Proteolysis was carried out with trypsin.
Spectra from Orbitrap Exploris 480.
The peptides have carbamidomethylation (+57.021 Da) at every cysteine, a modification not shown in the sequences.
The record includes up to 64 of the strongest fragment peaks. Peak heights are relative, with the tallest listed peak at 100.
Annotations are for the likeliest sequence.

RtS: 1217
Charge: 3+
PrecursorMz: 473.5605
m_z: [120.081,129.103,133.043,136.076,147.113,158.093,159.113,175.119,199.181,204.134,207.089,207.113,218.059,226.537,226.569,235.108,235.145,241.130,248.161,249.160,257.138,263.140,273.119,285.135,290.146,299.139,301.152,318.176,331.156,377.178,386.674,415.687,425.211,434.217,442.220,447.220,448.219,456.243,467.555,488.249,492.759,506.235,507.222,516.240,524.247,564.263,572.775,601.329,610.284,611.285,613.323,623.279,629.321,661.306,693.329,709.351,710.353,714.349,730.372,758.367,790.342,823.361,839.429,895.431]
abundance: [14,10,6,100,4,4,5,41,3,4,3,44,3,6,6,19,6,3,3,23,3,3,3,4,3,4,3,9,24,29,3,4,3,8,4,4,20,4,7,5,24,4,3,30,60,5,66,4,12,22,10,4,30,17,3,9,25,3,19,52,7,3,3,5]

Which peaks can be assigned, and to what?
175.12 y1 +R
290.15 y2 +D
377.18 y3 +S
524.25 y4 +F
661.31 y5 +H
331.16 y5++
790.34 y6 +E
516.24 b4
629.32 b5 +I
758.37 b6 +E
895.43 b7 +H
448.22 b7++
158.09 y1-NH3
273.12 y2-NH3
506.24 y4-H2O
507.22 y4-NH3
386.67 y6-H2O++
241.13 b2-NH3
488.25 a4
601.33 a5
730.37 a6
467.56 precursor-H2O+++
257.14 internal-HF-CO
285.14 internal-HF
120.08 imm. F

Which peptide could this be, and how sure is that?
TREEIEHFSDR, 0.99
Probably co-isolated: AYVYENGK [z=2] - y1 147.11, y2 204.13, b2 235.11, y3 318.18, y4 447.22, y5 610.28, y6 709.35